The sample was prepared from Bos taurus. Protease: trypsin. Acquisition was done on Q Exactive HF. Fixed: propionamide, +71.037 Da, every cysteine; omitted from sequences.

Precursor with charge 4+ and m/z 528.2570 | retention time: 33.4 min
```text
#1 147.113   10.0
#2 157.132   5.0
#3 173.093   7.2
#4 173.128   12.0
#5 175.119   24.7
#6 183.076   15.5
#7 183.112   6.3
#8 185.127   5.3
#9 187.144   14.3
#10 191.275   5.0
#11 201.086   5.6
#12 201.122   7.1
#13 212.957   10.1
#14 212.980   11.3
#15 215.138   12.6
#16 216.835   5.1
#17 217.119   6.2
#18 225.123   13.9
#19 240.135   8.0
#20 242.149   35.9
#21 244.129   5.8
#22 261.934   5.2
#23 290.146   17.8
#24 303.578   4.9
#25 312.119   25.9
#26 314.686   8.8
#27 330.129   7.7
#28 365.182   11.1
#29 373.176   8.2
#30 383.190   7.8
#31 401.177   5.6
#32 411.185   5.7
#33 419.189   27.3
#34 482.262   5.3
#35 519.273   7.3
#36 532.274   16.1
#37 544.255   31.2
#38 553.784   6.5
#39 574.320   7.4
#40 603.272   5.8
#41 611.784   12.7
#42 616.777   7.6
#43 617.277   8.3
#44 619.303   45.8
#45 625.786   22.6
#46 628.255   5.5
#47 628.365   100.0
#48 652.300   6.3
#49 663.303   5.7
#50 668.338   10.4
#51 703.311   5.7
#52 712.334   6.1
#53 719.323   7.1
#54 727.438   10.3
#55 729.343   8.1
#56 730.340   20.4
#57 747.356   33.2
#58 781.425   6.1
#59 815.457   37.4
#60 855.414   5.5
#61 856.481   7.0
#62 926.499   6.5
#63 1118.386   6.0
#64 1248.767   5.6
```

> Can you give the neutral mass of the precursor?
2108.999 Da; that is (m/z − 1.00728) times 4.

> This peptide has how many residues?
18 residues long.

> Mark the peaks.
175.119 is y1+; 290.146 is y2+; 419.189 is y3+; 532.274 is y4+; 619.303 is y5+; 747.356 is y6+; 244.129 is b2+; 373.176 is b3+; 544.255 is b10++; 625.786 is b11++; 401.177 is y3-H2O+; 730.340 is y6-NH3+; 365.182 is y6-H2O++; 628.255 is b6-NH3+; 616.777 is b11-H2O++; 617.277 is b11-NH3++

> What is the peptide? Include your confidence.
* KDESQGGKEQYLQSIEDR	confident, 99%
Probably co-isolated: EAEVPAALEK, 2+, precursor 528.78. Ions: 147.113 is y1+; 201.086 is b2+; 330.129 is b3+; 628.365 is y6+; 727.438 is y7+; 856.481 is y8+